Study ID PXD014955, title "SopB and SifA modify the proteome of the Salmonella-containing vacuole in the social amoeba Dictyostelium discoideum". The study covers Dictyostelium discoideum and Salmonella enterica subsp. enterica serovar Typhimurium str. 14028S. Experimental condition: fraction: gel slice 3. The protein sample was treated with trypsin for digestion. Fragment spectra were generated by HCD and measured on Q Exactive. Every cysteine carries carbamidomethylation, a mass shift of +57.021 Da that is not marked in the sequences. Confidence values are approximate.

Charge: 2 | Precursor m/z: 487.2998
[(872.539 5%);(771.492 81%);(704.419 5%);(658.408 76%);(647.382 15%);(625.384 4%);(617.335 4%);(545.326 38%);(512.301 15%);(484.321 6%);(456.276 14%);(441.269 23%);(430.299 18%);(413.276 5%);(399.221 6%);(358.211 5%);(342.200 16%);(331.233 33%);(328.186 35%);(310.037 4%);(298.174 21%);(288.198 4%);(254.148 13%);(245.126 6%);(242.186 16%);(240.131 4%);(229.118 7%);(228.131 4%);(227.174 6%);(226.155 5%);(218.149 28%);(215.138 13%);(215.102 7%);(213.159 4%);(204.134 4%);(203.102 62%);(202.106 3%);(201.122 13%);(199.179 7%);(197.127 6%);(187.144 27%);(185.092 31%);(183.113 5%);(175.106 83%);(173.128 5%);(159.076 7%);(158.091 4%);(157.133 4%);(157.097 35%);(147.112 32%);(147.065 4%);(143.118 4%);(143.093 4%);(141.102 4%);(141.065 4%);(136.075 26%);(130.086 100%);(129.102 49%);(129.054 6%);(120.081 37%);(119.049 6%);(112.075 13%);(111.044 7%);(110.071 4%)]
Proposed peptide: TTLLDVLAK (confidence 99%)
Molecular formula: C44H80N10O14
Share of listed intensity explained: 73%
Cleavages seen: 8 of 8
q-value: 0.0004
Order not shown by the fragments: none
Annotation:
129.102	y1-H2O
130.086	y1-NH3
147.112	y1
175.106	a2
185.092	b2-H2O
187.144	internal TL-CO
197.127	internal TL-H2O
199.179	internal LL-CO
201.122	y2-NH3
203.102	b2
213.159	internal VL
215.102	internal DV
215.138	internal TL
218.149	y2
227.174	internal LL
229.118	internal LD
298.174	b3-H2O
328.186	internal LDV
331.233	y3
342.200	internal LLD
399.221	internal DVLA
413.276	y4-NH3
430.299	y4
441.269	internal LLDV
545.326	y5
658.408	y6
771.492	y7
872.539	y8